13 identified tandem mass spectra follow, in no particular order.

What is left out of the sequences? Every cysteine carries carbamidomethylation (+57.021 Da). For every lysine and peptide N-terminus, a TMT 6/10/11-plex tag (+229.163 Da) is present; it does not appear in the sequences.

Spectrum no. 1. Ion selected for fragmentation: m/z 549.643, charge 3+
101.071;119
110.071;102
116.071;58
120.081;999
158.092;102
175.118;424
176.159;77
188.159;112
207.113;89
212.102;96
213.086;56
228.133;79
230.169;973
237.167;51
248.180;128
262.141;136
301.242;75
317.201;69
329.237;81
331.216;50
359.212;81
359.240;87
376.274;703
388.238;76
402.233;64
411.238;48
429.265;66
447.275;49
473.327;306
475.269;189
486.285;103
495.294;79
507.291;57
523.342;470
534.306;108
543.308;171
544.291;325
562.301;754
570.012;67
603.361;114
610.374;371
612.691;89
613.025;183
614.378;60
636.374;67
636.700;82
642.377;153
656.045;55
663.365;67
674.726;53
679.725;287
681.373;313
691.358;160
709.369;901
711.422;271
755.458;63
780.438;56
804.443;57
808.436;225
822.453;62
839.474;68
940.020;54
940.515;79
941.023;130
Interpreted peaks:
mz,ion
376.274,y1 +K
523.342,y2 +F
610.374,y3 +S
711.422,y4 +T
839.474,y5 +Q
543.308,y7^2 +FV
317.201,b1 +S
388.238,b2 +A
475.269,b3 +S
562.301,b4 +S
709.369,b5 +F
808.436,b6 +V
822.453,y5-NH3
411.238,y5-H2O^2
534.306,y7-H2O^2
544.291,b4-H2O
691.358,b5-H2O
447.275,a3
681.373,a5
780.438,a6
228.133,int(VQ)
101.071,imm(Q)
120.081,imm(F)
230.169,intact tag
First choice: SASSFVQTSFK
ID confidence: confident
Mods: only the fixed ones; Protein match: E3 SUMO-protein ligase RanBP2 (Ranbp2, Q9ERU9)

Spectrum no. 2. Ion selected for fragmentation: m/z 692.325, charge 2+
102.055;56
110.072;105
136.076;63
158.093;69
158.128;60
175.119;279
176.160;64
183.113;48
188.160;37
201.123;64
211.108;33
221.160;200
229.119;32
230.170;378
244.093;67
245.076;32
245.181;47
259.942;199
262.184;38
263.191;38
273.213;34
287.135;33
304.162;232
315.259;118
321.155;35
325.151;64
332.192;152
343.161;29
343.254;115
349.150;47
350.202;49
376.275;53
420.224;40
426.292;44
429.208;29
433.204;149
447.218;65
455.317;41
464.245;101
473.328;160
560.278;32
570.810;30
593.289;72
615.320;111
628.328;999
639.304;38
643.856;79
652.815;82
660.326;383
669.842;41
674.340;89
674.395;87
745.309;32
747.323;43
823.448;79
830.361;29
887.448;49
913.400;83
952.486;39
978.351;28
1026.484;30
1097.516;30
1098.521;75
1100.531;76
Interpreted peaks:
mz,ion
175.119,y1 +R
304.162,y2 +E
433.204,y3 +E
747.323,y6 +AQD
343.254,b1 +L
158.093,y1-NH3
287.135,y2-NH3
830.361,y7-CH4SO
426.292,b2-CH4SO
887.448,b6-CH4SO
315.259,a1
660.326,prec-CH4SO^2
102.055,imm(E)
230.170,intact tag
First choice: LM[Oxidation]M[Oxidation]AQDEER
ID confidence: confident
Mods: oxidation on M2 and oxidation on M3; Protein match: Exportin-T (Xpot, Q9CRT8)

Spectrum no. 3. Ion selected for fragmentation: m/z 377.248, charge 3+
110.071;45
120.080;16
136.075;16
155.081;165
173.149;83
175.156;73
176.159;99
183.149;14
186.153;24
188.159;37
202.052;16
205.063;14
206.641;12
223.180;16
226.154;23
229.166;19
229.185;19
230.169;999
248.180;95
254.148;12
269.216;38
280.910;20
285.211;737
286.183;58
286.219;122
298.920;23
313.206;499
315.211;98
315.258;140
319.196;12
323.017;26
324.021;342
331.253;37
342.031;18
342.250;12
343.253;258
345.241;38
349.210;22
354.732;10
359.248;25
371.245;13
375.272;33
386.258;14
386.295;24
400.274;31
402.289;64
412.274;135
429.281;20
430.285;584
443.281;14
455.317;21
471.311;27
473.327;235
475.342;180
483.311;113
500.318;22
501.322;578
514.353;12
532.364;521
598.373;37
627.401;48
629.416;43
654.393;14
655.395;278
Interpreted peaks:
mz,ion
475.342,y2 +VK
532.364,y3 +G
629.416,y4 +P
315.211,y4^2
343.253,b1 +I
430.285,b2 +S
501.322,b3 +A
598.373,b4 +P
655.395,b5 +G
359.248,y1-NH3
514.353,y3-H2O
412.274,b2-H2O
483.311,b3-H2O
315.258,a1
402.289,a2
473.327,a3
627.401,a5
371.245,prec-H2O^3
155.081,int(PG)
254.148,int(PGV)
230.169,intact tag
First choice: ISAPGVK
ID confidence: fairly confident
Mods: only the fixed ones; Protein match: AHNAK nucleoprotein (Ahnak, E9Q616)

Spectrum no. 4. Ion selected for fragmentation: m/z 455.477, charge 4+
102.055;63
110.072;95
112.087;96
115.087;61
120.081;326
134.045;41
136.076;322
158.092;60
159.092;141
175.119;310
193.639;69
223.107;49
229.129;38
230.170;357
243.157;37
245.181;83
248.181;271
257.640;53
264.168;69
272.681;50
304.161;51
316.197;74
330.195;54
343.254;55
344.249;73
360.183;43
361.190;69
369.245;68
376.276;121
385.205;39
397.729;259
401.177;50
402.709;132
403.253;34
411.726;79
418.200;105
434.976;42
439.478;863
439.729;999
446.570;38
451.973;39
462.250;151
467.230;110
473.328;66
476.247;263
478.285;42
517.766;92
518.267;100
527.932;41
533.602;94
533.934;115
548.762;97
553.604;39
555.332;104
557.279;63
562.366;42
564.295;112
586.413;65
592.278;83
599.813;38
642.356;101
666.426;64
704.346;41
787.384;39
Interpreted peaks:
mz,ion
175.119,y1 +R
304.161,y2 +E
418.200,y3 +N
361.190,y5^2 +FR
193.639,b1^2 +R
330.195,b3^2 +WS
411.726,b4^2 +Y
476.247,b5^2 +E
158.092,y1-NH3
401.177,y3-NH3
557.279,y4-NH3
704.346,y5-NH3
642.356,b3-NH3
439.478,prec-CH4SO^4
102.055,imm(E)
112.087,imm(R-NH3)
120.081,imm(F)
136.076,imm(Y)
159.092,imm(W)
230.170,intact tag
439.729,prec-CH4SO^4+i
First choice: RWSYEM[Oxidation]FRNER
ID confidence: confident
Mods: oxidation on M6; Protein match: Acetyl-CoA carboxylase 1 (Acaca, Q5SWU9)

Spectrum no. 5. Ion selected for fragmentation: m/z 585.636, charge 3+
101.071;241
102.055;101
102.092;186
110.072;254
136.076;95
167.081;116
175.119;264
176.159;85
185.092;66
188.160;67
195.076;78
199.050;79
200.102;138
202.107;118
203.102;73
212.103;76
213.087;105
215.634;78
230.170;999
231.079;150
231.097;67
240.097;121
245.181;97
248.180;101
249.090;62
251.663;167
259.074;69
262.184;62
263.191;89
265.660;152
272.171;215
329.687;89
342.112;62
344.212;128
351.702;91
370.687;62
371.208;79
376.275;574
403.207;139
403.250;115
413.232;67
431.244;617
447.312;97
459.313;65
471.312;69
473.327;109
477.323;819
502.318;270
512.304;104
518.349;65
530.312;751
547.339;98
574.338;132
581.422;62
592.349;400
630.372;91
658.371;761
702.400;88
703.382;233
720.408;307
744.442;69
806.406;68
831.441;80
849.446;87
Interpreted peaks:
mz,ion
376.275,y1 +K
477.323,y2 +T
592.349,y3 +D
720.408,y4 +Q
849.446,y5 +E
344.212,b1 +N
431.244,b2 +S
530.312,b3 +V
658.371,b4 +Q
459.313,y2-H2O
574.338,y3-H2O
702.400,y4-H2O
703.382,y4-NH3
351.702,y4-H2O^2
831.441,y5-H2O
413.232,b2-H2O
512.304,b3-H2O
403.250,a2
502.318,a3
630.372,a4
203.102,int(TE-CO)
213.087,int(TE-H2O)
231.079,int(M[Oxidation]T-H2O)
231.097,int(TE)
249.090,int(M[Oxidation]T)
101.071,imm(Q)
102.055,imm(E)
230.170,intact tag
First choice: NSVQM[Oxidation]TEQDTK
ID confidence: confident
Mods: oxidation on M5; Protein match: Signal transducer and activator of transcription 4 (Stat4, P42228)

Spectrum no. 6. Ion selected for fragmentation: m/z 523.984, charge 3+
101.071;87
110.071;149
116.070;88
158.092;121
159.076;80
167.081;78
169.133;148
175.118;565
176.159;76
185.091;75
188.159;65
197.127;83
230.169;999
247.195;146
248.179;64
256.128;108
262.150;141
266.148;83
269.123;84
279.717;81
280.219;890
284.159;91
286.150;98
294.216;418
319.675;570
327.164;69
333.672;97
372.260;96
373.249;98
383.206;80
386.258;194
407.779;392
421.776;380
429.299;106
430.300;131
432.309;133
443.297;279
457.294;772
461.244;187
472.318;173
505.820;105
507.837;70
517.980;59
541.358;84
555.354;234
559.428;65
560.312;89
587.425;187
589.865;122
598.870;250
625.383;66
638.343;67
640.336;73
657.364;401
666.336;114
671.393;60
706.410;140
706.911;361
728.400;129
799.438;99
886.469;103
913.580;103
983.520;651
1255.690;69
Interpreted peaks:
mz,ion
175.118,y1 +R
461.244,y4 +SAQ
560.312,y5 +V
657.364,y6 +P
728.400,y7 +A
799.438,y8 +A
886.469,y9 +S
983.520,y10 +P
587.425,b1 +K
294.216,b1^2
386.258,b3^2 +PS
421.776,b4^2 +A
913.580,b5 +A
457.294,b5^2
505.820,b6^2 +P
555.354,b7^2 +V
598.870,b8^2 +S
158.092,y1-NH3
286.150,y2-NH3
640.336,y6-NH3
589.865,b8-H2O^2
625.383,b9-H2O^2
559.428,a1
517.980,prec-H2O^3
159.076,int(SA)
167.081,int(PS-H2O)
169.133,int(PV-CO)
185.091,int(PS)
197.127,int(PV)
256.128,int(PSA)
266.148,int(PVS-H2O)
284.159,int(PVS)
327.164,int(PSAA)
101.071,imm(Q)
230.169,intact tag
First choice: KPSAAPVSAQR
ID confidence: confident
Mods: only the fixed ones; Protein match: BRCA1-associated protein (Brap, Q99MP8)

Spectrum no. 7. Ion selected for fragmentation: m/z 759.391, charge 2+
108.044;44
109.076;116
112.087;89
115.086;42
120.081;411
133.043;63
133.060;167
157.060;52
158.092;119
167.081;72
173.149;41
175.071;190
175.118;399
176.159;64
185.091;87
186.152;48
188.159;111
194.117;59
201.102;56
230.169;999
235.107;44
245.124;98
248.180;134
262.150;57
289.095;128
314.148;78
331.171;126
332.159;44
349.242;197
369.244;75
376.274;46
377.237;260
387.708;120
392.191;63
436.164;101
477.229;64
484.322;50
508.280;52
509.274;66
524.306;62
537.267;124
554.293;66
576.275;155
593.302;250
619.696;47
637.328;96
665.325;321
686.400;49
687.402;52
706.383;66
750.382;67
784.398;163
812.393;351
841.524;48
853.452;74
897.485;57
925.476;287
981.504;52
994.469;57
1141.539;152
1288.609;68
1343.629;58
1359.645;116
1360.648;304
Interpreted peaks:
mz,ion
175.118,y1 +R
262.150,y2 +S
593.302,y5 +PSF
706.383,y6 +L
853.452,y7 +F
981.504,y8 +Q
1141.539,y9 +C
377.237,b1 +F
537.267,b2 +C
665.325,b3 +Q
812.393,b4 +F
925.476,b5 +L
158.092,y1-NH3
245.124,y2-NH3
392.191,y3-NH3
576.275,y5-NH3
349.242,a1
509.274,a2
637.328,a3
784.398,a4
897.485,a5
750.382,prec-H2O^2
167.081,int(PS-H2O)
185.091,int(PS)
235.107,int(SF)
289.095,int(CQ)
314.148,int(PSF-H2O)
332.159,int(PSF)
436.164,int(CQF)
112.087,imm(R-NH3)
120.081,imm(F)
133.043,imm(C(cam))
230.169,intact tag
First choice: FCQFLPSFSR
ID confidence: confident
Mods: only the fixed ones; Protein match: Histone acetyltransferase type B catalytic subunit (Hat1, Q8BY71)

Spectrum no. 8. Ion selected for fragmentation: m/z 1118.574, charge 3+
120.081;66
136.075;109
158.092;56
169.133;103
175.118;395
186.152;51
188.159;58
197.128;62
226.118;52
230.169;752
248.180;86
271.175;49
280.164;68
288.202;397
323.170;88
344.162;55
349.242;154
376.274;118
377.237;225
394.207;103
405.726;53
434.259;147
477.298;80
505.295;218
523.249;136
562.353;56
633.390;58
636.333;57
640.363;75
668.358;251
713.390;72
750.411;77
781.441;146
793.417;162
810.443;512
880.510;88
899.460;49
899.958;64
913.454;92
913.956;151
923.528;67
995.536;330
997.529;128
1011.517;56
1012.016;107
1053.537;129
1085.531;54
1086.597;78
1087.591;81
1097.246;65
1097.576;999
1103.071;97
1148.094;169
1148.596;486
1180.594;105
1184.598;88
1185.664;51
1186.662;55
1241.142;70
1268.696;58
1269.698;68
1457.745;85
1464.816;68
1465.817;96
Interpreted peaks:
mz,ion
175.118,y1 +R
288.202,y2 +L
713.390,y6
810.443,y7 +P
405.726,y7^2
923.528,y8 +I
1086.597,y9 +Y
1185.664,y10 +V
377.237,b1 +F
434.259,b2 +G
505.295,b3 +A
668.358,b4 +Y
781.441,b5 +I
880.510,b6 +V
995.536,b7 +D
913.454,b14^2
1011.517,b16^2 +PV
158.092,y1-NH3
271.175,y2-NH3
793.417,y7-NH3
1268.696,y11-CH4SO
1464.816,y13-CH4SO
349.242,a1
477.298,a3
640.363,a4
1097.246,prec-CH4SO^3
169.133,int(PV-CO)
197.128,int(PV)
226.118,int(QP)
323.170,int(PPQ)
344.162,int(PVM[Oxidation])
394.207,int(PPQA)
523.249,int(PPQAE)
636.333,int(PPQAEL)
120.081,imm(F)
136.075,imm(Y)
230.169,intact tag
913.956,b14^2+i
1012.016,b16^2+i
1186.662,y10+i
1269.698,y11-CH4SO+i
1465.817,y13-CH4SO+i
First choice: FGAYIVDGLRECSQPVM[Oxidation]VYIPPQAELR
ID confidence: confident
Mods: oxidation on M17; Protein match: Acetyl-CoA carboxylase 1 (Acaca, Q5SWU9)

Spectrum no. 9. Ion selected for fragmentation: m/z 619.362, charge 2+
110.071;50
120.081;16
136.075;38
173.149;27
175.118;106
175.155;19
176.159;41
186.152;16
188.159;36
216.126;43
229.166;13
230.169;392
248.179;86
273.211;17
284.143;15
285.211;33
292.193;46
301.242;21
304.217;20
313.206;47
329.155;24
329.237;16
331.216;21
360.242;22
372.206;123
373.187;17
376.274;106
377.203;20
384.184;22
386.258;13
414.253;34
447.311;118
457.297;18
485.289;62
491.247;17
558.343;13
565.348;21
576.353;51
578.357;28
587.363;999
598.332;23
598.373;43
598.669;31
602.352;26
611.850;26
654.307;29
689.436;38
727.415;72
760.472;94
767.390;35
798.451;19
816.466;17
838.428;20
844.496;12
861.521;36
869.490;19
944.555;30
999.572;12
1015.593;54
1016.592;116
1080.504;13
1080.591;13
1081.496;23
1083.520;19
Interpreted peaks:
mz,ion
376.274,y1 +K
447.311,y2 +A
576.353,y3 +E
689.436,y4 +L
760.472,y5 +A
861.521,y6 +T
377.203,b1 +M[Oxidation]
558.343,y3-H2O
844.496,y6-NH3
414.253,b2-CH4SO
485.289,b3-CH4SO
598.373,b4-CH4SO
727.415,b5-CH4SO
798.451,b6-CH4SO
587.363,prec-CH4SO^2
230.169,intact tag
First choice: M[Oxidation]TALEAK
ID confidence: fairly confident
Mods: oxidation on M1; Protein match: Lupus La protein homolog (Ssb, P32067)

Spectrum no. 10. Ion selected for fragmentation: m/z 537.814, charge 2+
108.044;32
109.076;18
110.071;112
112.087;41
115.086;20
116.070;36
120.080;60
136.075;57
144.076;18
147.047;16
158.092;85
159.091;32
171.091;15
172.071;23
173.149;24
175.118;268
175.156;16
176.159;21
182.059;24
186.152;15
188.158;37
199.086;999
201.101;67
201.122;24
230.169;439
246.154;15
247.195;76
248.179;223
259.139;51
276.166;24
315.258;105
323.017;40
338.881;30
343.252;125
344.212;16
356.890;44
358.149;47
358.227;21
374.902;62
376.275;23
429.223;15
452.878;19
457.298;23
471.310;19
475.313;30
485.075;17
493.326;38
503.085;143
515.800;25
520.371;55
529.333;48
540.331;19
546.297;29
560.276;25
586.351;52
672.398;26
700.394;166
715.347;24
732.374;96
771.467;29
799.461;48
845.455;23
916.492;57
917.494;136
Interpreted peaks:
mz,ion
175.118,y1 +R
276.166,y2 +T
546.297,y5 +GNV
732.374,y6 +W
343.252,b1 +I
529.333,b2 +W
586.351,b3 +G
700.394,b4 +N
799.461,b5 +V
158.092,y1-NH3
259.139,y2-NH3
715.347,y6-NH3
315.258,a1
672.398,a4
771.467,a5
358.149,int(WGN)
112.087,imm(R-NH3)
159.091,imm(W)
230.169,intact tag
First choice: IWGNVTR
ID confidence: confident
Mods: only the fixed ones; Protein match: Valine--tRNA ligase (Vars1, Q9Z1Q9)

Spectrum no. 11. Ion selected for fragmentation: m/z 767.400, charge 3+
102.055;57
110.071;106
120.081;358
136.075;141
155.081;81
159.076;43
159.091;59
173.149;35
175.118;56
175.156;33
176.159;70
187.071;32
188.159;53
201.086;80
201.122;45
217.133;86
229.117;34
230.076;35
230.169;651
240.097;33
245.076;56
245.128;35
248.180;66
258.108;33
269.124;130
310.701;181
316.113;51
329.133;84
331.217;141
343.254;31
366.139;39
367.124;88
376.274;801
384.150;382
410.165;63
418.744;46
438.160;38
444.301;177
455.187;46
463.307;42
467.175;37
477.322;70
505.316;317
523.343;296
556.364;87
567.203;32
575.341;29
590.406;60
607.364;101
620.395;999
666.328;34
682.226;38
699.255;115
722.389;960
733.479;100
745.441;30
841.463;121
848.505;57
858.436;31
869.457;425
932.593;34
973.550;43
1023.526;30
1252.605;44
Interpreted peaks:
mz,ion
376.274,y1 +K
523.343,y2 +F
620.395,y3 +P
310.701,y3^2
733.479,y4 +L
848.505,y5 +D
331.217,b1 +T
444.301,b2 +L
607.364,b3 +Y
722.389,b4 +D
869.457,b5 +F
1023.526,b7 +PG
1252.605,b9 +ND
841.463,a5
155.081,int(PG)
159.076,int(DA-CO)
187.071,int(DA)
201.086,int(AE)
201.122,int(DL-CO)
217.133,int(FP-CO)
229.117,int(DL)
230.076,int(ND)
245.076,int(ED)
245.128,int(FP)
269.124,int(PGN)
316.113,int(DAE)
384.150,int(PGND)
455.187,int(PGNDA)
102.055,imm(E)
120.081,imm(F)
136.075,imm(Y)
230.169,intact tag
First choice: TLYDFPGNDAEDLPFK
ID confidence: confident
Mods: only the fixed ones; Protein match: Crk-like protein (Crkl, P47941)

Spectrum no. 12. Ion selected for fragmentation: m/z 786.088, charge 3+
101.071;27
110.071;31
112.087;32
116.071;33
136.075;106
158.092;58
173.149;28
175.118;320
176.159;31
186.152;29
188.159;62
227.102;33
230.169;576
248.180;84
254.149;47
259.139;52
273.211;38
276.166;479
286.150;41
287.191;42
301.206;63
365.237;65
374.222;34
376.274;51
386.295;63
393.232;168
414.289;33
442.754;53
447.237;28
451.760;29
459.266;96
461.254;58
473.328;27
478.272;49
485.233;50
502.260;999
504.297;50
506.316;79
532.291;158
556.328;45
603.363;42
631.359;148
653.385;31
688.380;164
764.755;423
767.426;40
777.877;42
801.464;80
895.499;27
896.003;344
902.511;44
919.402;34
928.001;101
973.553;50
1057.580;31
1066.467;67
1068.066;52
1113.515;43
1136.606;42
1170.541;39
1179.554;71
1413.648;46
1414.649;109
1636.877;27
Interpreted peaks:
mz,ion
175.118,y1 +R
276.166,y2 +T
502.260,y4 +PE
287.191,b1 +G
374.222,b2 +S
461.254,b3 +S
532.291,b4 +A
631.359,b5 +V
688.380,b6 +G
801.464,b7 +L
902.511,b8 +T
973.553,b9 +A
1136.606,b10 +Y
928.001,b14^2
158.092,y1-NH3
259.139,y2-NH3
485.233,y4-NH3
1057.580,y7-CH4SO
504.297,a4
603.363,a5
764.755,prec-CH4SO^3
227.102,int(PE)
767.426,int(YVM[Oxidation]K)
112.087,imm(R-NH3)
136.075,imm(Y)
230.169,intact tag
First choice: GSSAVGLTAYVM[Oxidation]KDPETR
ID confidence: confident
Mods: oxidation on M12; Protein match: DNA replication licensing factor MCM4 (Mcm4, P49717)

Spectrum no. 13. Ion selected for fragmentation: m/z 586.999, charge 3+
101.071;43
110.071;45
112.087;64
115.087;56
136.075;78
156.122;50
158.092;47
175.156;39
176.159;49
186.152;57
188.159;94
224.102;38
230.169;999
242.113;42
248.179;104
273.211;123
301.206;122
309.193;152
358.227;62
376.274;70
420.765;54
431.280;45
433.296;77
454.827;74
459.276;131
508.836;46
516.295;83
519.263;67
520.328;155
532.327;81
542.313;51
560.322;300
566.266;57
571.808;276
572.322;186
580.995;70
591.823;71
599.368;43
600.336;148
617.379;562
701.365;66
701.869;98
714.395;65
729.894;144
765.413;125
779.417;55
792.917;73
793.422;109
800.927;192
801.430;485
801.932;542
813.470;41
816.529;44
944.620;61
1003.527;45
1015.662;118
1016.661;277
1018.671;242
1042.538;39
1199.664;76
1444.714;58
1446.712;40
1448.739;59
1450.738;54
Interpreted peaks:
mz,ion
376.274,y1 +K
433.296,y2 +G
520.328,y3 +S
617.379,y4 +P
309.193,y4^2
1199.664,y10
600.336,y10^2
729.894,y13^2 +GTT
301.206,b1 +A
358.227,b2 +G
459.276,b3 +T
560.322,b4 +T
714.395,b6 +PG
801.430,b7 +S
571.808,b10^2 +QGR
599.368,y4-H2O
813.470,y6-NH3
591.823,y10-NH3^2
542.313,b4-H2O
273.211,a1
431.280,a3
532.327,a4
580.995,prec-H2O^3
224.102,int(PGS-H2O)
242.113,int(PGS)
101.071,imm(Q)
112.087,imm(R-NH3)
230.169,intact tag
First choice: AGTTPGSQGRPSGK
ID confidence: confident
Mods: only the fixed ones; Protein match: Serum response factor-binding protein 1 (Srfbp1, Q9CZ91)

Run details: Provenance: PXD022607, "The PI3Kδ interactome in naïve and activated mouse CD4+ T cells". In terms of species, the sample is from Mus musculus. Conditions of this sample: material: CD4+ T cell blasts; extract: streptavidin affinity purification; mixed: p110δ-AviTag vs control pull-down, unstimulated vs TCR-stimulated. Cleavage enzyme: trypsin. Recorded with HCD fragmentation (instrument: Q Exactive Plus).